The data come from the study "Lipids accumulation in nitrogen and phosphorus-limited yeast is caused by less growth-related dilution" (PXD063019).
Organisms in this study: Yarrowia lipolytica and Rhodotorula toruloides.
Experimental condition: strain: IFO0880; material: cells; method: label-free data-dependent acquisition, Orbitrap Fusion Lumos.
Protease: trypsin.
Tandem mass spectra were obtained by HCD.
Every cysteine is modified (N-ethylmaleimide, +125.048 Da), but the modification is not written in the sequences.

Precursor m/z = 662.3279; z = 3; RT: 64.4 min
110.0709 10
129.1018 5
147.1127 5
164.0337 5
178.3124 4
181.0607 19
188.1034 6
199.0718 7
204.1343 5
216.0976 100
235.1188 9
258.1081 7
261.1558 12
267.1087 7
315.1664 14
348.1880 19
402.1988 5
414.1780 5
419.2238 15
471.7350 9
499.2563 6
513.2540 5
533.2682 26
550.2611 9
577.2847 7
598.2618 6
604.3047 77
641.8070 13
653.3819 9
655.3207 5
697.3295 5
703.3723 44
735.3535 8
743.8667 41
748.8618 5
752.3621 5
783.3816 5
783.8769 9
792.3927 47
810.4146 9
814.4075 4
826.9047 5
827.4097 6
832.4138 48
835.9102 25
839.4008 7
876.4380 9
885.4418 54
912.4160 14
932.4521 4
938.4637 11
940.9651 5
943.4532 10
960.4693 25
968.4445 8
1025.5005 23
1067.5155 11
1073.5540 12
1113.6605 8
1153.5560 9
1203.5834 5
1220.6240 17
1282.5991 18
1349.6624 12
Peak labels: immonium H at 110.0709; y1-H2O at 129.1018; y1 at 147.1127; a2 at 188.1034; b2-NH3 at 199.0718; y2 at 204.1343; b2 at 216.0976; PH internal at 235.1188; QE internal at 258.1081; y3 at 261.1558; HE internal at 267.1087; b3 at 315.1664; y4 at 348.1880; b4 at 402.1988; HEF internal at 414.1780; y5 at 419.2238; y10-H2O²⁺ at 471.7350; b5 at 499.2563; b9²⁺ at 513.2540; y6 at 533.2682; b10²⁺ at 577.2847; y7 at 604.3047; b11²⁺ at 641.8070; y8 at 703.3723; y14-NH3²⁺ at 735.3535; y14²⁺ at 743.8667; y15-H2O²⁺ at 783.3816; b14²⁺ at 783.8769; y15²⁺ at 792.3927; y9-H2O at 814.4075; y16-H2O²⁺ at 826.9047; y16-H2O²⁺ M+1 at 827.4097; y9 at 832.4138; y16²⁺ at 835.9102; y17-H2O²⁺ at 876.4380; y17²⁺ at 885.4418; b8 at 912.4160; y18-NH3²⁺ at 940.9651; y10-NH3 at 943.4532; y10 at 960.4693; b9 at 1025.5005; y11 at 1073.5540; b10 at 1153.5560; y12-NH3 at 1203.5834; y12 at 1220.6240; b11 at 1282.5991; y13 at 1349.6624
Candidate peptides:
* SQVSPHEFLQEVANASGGK [very high, 99%]
Modifications: none | Explained intensity: 86% | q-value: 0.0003 | Residues the ladder does not order: S1-Q2